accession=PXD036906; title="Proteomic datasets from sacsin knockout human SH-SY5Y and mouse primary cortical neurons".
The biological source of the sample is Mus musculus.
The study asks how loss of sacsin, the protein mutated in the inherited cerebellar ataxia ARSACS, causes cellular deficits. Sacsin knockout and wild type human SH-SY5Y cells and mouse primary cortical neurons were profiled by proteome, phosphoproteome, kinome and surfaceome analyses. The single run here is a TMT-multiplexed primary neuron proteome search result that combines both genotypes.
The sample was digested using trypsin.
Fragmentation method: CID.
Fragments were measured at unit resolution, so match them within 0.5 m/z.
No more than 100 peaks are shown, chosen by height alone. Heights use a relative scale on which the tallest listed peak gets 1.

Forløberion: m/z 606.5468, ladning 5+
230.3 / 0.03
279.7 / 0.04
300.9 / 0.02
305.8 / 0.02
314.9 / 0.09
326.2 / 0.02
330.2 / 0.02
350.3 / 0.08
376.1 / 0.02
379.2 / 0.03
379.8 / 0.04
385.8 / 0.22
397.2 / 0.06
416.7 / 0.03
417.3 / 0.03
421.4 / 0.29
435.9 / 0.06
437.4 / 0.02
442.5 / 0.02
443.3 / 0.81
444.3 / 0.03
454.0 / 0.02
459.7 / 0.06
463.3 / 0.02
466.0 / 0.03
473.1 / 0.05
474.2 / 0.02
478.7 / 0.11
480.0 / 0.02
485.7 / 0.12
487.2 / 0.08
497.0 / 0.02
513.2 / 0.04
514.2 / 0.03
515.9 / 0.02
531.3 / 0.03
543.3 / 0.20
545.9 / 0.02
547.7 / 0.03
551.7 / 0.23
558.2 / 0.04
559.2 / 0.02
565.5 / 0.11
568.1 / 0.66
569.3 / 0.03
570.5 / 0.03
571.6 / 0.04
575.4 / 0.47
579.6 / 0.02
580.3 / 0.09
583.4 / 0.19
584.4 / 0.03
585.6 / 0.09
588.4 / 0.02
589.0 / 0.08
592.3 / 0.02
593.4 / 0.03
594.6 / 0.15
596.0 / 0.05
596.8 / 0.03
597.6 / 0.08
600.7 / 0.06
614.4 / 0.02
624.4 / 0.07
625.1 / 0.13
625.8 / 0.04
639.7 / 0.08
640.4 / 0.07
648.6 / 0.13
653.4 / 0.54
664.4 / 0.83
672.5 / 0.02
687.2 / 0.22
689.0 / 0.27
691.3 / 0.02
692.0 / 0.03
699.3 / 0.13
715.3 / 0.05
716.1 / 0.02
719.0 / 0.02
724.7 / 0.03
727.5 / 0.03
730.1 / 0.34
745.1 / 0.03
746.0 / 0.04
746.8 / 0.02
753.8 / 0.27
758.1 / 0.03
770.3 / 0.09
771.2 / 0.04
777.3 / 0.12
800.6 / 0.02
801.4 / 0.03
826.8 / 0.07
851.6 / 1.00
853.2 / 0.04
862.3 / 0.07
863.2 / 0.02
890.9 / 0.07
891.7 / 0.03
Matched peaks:
| m/z | ion |
|---|---|
| 443.3 | y6 2+ |
| 543.3 | y8 2+ +EA |
| 625.1 | y9 2+ +Y |
| 653.4 | y10 2+ +G |
| 689.0 | y11 2+ +A |
| 851.6 | y14 2+ +PDL |
| 568.1 | y14 3+ |
| 687.2 | y15 3+ +K[+229.1629] |
| 730.1 | y16 3+ +E |
| 753.8 | y17 3+ +A |
| 531.3 | b3 +[+229.1629]-LTS |
| 699.3 | b5 +PA |
| 421.4 | b7 2+ +AA |
| 664.4 | b9 2+ +EK[+229.1629] |
| 770.3 | b6 or b11 2+ |
Call: [+229.1629]-LTSPAAAEK[+229.1629]PDLAGYEAQGARPK[+229.1629], probability 99%
Modifications: a TMT 6/10/11-plex tag on the N-terminus, a TMT 6/10/11-plex tag on K9 and a TMT 6/10/11-plex tag on K23
Calculated mass: 3027.6962 Da
Share of listed intensity explained: 55%
Bonds covered: 11 of 22
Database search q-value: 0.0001
Protein match: G-protein-signaling modulator 1 (Gpsm1, Q6IR34)
Location: 382-404
Taxon: Mus musculus
Residues whose order the peaks leave open: L1-S3, P4-A5, P10-L12, E16-A17, Q18-K23